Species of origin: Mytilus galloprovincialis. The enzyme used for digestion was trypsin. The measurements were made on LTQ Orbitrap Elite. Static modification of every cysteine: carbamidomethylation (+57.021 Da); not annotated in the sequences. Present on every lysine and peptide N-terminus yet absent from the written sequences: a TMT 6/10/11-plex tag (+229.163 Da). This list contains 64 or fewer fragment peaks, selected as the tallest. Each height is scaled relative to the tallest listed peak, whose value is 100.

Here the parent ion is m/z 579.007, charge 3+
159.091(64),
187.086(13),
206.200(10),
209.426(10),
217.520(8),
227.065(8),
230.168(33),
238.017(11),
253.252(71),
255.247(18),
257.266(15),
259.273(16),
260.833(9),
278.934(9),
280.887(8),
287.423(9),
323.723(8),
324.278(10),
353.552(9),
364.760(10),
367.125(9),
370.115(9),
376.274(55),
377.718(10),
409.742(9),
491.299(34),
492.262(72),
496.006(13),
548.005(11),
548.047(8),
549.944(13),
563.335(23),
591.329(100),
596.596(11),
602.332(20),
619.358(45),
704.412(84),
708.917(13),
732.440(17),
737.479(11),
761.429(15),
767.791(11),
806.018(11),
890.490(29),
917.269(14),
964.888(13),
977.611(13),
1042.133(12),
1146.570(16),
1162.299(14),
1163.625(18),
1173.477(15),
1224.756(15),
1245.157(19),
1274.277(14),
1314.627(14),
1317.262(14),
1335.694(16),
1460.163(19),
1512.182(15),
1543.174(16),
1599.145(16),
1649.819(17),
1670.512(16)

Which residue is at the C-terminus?
K (lysine).

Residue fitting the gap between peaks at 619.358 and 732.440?
Spacing 113.082 -> leucine or isoleucine (L/I), residue mass 113.084.

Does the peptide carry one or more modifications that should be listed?
No reportable modification.

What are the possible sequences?
1. FDVLWLIQDK - 99%

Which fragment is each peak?
b3: 591.33
b4: 704.41
b2: 492.26
imm(W): 159.09
y1: 376.27
y3: 619.36
y2: 491.30
tag ion: 230.17
b5: 890.49
a3: 563.34
y3-NH3: 602.33
y4: 732.44

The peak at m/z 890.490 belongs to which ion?
At m/z 890.490: b5, corresponding to the first 5 residues (FDVLW), charge 1+.